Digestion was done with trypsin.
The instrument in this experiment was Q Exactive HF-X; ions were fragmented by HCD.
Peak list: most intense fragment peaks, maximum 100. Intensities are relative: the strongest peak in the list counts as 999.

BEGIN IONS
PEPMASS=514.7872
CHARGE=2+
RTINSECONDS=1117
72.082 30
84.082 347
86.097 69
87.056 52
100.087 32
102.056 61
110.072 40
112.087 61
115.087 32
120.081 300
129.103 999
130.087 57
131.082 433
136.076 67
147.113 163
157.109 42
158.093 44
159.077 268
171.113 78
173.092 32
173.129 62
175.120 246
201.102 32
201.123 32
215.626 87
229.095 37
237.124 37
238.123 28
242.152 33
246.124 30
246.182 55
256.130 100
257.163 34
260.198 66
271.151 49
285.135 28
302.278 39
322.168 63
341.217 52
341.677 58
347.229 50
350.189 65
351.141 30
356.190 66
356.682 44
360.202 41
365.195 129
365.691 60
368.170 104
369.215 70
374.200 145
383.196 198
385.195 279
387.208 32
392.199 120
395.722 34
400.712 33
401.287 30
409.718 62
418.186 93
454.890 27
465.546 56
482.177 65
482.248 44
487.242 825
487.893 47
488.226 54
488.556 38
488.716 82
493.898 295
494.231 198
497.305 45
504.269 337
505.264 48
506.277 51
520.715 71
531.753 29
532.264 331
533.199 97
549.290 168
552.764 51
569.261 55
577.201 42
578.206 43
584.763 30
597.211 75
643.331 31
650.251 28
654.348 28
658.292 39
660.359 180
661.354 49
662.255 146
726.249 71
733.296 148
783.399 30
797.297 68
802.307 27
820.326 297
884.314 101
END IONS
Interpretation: RTC[Propionamide]HITVK (35%)
Labelled peaks: 147.113 (y1 +K), 246.182 (y2 +V), 347.229 (y3 +T), 569.261 (b4), 285.135 (b4++), 341.677 (b5++ +I), 783.399 (b6 +T), 392.199 (b6++), 129.103 (y1-H2O), 130.087 (y1-NH3), 383.196 (b6-H2O++), 506.277 (prec-NH3++), 72.082 (imm V), 84.082 (imm K-NH3), 86.097 (imm L/I), 110.072 (imm H), 112.087 (imm R-NH3)